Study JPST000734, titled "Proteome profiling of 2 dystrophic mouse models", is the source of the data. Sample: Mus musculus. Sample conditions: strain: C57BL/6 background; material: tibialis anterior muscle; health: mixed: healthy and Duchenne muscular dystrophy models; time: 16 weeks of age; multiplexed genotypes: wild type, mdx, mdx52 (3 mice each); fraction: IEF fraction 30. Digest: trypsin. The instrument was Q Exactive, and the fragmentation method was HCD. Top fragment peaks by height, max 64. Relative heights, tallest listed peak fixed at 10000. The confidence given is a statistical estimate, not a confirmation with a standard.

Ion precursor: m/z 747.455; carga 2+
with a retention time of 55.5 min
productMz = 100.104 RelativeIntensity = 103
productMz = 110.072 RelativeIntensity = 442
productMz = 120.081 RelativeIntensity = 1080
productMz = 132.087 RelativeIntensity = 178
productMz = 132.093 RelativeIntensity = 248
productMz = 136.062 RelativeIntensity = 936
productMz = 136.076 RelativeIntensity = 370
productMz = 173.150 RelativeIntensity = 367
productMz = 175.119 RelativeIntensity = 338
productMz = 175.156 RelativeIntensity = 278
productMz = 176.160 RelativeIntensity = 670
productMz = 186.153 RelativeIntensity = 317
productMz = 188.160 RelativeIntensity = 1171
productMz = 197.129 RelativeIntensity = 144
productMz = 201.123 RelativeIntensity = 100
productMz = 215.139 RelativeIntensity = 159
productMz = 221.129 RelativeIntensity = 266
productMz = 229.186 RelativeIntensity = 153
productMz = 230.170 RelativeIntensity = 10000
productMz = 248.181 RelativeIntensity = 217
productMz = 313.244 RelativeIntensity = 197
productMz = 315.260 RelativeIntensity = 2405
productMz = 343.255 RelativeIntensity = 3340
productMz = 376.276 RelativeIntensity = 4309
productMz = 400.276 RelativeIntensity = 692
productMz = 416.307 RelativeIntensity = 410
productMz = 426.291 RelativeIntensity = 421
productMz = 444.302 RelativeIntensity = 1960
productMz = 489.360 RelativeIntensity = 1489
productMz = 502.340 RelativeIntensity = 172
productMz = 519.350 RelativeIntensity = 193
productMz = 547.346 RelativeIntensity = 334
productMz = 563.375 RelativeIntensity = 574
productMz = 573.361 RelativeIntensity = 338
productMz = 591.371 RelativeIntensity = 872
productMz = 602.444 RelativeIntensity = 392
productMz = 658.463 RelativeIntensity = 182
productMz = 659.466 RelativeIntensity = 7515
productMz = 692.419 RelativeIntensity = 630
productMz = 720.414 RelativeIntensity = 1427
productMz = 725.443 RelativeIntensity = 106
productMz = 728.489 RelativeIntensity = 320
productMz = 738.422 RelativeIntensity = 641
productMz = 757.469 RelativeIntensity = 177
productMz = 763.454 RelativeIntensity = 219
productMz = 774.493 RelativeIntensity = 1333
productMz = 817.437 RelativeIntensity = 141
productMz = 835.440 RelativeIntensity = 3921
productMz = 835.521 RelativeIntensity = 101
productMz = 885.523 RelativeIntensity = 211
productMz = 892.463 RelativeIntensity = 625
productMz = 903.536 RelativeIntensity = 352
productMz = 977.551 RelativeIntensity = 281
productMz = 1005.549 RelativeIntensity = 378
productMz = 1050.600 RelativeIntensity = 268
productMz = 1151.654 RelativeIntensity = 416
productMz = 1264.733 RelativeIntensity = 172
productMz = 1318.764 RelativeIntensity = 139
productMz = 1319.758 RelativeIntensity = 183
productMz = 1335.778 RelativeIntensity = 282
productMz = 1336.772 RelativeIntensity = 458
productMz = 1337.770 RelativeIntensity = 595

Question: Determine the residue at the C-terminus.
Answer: K, that is, lysine.

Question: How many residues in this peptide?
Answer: Number of residues: 9.

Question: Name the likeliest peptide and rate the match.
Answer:
  (tmt)-LTFEN(deam)GLLK(tmt) - 0.99

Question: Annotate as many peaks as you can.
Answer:
  376.28 y1
  489.36 y2
  602.44 y3
  659.47 y4
  774.49 y5
  903.54 y6
  1050.60 y7
  1151.65 y8
  343.26 b1
  444.30 b2
  591.37 b3
  720.41 b4
  835.44 b5
  892.46 b6
  1005.55 b7
  757.47 y5-NH3
  885.52 y6-H2O
  426.29 b2-H2O
  573.36 b3-H2O
  817.44 b5-H2O
  315.26 a1
  416.31 a2
  563.38 a3
  692.42 a4
  977.55 a7
  120.08 immonium F
  230.17 intact tag

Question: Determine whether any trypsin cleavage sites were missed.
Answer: None were missed.

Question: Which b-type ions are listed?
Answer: b1, b2, b3, b4, b5, b6 and b7.

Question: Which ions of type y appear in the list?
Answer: y1, y2, y3, y4, y5, y6, y7 and y8.